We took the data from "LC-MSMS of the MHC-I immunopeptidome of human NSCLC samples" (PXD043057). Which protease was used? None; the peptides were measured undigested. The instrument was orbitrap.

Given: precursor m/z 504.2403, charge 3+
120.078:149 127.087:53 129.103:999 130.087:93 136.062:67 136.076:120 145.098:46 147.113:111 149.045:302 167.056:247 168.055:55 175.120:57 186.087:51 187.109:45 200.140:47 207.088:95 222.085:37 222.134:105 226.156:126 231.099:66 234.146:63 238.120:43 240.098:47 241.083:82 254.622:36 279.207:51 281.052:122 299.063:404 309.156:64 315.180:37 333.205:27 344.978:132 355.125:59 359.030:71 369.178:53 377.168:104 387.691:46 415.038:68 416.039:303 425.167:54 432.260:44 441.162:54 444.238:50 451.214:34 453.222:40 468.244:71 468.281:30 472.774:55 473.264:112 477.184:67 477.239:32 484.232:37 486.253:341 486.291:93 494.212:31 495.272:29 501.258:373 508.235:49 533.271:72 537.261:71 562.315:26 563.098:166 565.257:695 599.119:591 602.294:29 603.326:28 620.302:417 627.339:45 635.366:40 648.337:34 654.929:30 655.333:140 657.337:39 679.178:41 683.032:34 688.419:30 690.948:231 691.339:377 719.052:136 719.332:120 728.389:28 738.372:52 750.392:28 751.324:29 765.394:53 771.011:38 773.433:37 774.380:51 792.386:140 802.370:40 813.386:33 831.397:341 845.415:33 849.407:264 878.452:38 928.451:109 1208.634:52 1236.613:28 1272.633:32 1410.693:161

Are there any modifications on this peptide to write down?
Yes. What should be reported: oxidation on M2.

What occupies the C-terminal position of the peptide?
S (serine).

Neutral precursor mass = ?
M = (m/z − 1.00728) × 3 = 1509.699 Da.

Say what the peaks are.
377.168 y4, 533.271 y5 +R, 620.302 y6 +S, 691.339 y7 +A, 792.386 y8 +T, 849.407 y9 +G, 451.214 b3 +RM(+15.99)F, 508.235 b4 +G, 254.622 b4(2+), 565.257 b5 +G, 719.332 b7 +PG, 602.294 y6-H2O, 774.380 y8-H2O, 387.691 y8-H2O(2+), 831.397 y9-H2O, 928.451 y10-H2O, 444.238 b4-CH4SO, 501.258 b5-CH4SO, 655.333 b7-CH4SO, 802.370 b8-H2O, 537.261 a5, 315.180 int ASR

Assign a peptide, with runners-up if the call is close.
RM(+15.99)FGGPGTASRPSSS, probability 0.99

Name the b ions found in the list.
b3, b4, b5 and b7.

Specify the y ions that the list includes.
y4, y5, y6, y7, y8 and y9.